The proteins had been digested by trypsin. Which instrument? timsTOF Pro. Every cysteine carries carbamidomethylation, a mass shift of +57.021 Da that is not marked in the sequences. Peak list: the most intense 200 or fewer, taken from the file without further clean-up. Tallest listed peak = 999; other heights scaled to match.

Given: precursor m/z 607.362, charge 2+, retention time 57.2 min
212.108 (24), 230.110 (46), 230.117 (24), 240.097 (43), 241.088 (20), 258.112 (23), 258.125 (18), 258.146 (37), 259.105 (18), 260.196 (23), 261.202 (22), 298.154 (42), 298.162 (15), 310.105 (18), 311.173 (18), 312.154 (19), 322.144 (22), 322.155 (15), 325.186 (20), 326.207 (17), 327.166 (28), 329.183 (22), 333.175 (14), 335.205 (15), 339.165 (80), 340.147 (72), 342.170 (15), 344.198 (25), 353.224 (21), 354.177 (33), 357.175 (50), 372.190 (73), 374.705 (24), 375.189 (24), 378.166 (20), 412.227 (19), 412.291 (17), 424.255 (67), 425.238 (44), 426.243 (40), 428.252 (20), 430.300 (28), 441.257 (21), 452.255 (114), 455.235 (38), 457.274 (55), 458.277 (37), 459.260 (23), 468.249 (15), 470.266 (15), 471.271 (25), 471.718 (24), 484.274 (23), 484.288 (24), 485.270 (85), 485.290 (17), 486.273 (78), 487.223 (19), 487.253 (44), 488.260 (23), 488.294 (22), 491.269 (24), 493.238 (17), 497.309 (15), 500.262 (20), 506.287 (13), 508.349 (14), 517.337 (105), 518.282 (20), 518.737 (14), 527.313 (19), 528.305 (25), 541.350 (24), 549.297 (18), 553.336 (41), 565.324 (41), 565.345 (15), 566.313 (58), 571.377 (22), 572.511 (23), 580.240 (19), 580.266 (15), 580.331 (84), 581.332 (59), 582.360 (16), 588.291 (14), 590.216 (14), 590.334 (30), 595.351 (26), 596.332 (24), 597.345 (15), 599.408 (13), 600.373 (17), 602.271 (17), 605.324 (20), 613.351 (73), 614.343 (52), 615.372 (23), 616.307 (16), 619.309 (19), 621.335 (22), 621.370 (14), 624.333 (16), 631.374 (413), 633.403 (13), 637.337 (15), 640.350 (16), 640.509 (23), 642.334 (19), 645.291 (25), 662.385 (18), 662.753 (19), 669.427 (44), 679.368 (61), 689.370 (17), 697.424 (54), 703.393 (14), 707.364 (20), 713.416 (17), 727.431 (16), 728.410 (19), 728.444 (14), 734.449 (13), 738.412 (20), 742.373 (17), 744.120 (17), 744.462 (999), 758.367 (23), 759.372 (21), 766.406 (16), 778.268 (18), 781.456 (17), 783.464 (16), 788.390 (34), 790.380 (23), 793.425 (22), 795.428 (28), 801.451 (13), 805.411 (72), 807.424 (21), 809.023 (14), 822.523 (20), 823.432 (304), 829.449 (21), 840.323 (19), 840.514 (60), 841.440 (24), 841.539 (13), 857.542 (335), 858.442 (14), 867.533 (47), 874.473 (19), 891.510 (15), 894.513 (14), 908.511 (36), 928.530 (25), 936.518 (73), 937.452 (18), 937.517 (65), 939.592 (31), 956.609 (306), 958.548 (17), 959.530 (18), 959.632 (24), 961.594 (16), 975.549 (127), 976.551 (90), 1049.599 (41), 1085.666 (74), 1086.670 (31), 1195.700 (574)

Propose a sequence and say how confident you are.
1) QEVILNSGILK (high)

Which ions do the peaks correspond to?
744.462 -> y(7), 631.374 -> y(6), 857.542 -> y(8), 956.609 -> y(9), 823.432 -> b(8)-H2O, 517.337 -> y(5), 339.165 -> b(3)-H2O, 936.518 -> b(9)-H2O, 340.147 -> b(3)-NH3, 937.517 -> b(9)-H2O iso1, 679.368 -> b(6)-H2O, 840.514 -> y(8)-NH3, 566.313 -> b(5)-NH3, 614.343 -> y(6)-NH3, 357.175 -> b(3), 230.110 -> a(2), 240.097 -> b(2)-H2O, 1049.599 -> b(10)-H2O, 258.146 -> SGI internal, 939.592 -> y(9)-NH3, 430.300 -> y(4), 841.440 -> b(8), 260.196 -> y(2), 329.183 -> a(3), 428.252 -> ILNS internal, 259.105 -> NSG internal, 412.291 -> y(4)-H2O, 727.431 -> y(7)-NH3, 766.406 -> b(7)-H2O

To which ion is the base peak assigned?
The ion y(7) accounts for m/z 744.462: the last 7 residues (LNSGILK), charge 1+.

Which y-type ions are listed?
y2, y4, y5, y6, y7, y8 and y9.

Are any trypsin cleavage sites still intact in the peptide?
None.

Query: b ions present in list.
b3 and b8.